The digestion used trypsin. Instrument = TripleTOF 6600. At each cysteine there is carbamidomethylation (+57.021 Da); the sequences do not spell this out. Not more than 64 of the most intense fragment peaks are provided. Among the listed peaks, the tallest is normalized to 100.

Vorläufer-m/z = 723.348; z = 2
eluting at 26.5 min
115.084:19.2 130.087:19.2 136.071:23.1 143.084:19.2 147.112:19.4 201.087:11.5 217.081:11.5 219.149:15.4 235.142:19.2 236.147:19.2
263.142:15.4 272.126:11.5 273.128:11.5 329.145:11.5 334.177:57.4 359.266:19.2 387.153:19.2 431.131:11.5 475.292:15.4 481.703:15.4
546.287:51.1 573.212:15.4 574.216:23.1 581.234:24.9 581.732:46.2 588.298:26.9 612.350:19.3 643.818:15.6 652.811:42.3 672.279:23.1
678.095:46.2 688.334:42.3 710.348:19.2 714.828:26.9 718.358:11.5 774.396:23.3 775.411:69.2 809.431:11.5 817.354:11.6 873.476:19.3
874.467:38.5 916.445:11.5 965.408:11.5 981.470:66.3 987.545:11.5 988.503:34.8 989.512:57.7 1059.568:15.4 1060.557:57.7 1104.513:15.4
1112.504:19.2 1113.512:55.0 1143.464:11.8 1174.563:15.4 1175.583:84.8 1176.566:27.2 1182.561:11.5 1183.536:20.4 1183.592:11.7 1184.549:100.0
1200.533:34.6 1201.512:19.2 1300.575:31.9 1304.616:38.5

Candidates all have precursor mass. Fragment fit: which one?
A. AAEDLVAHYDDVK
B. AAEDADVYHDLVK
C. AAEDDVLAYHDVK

B, i.e. AAEDADVYHDLVK.

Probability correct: 0.99
Peak annotations: 115.084 a(2), 130.087 y(1)-NH3, 143.084 b(2), 147.112 y(1), 272.126 b(3), 359.266 y(3), 387.153 b(4), 573.212 b(6), 672.279 b(7), 714.828 prec-NH3²⁺, 774.396 y(6), 873.476 y(7), 988.503 y(8), 1174.563 y(10), 1200.533 b(11)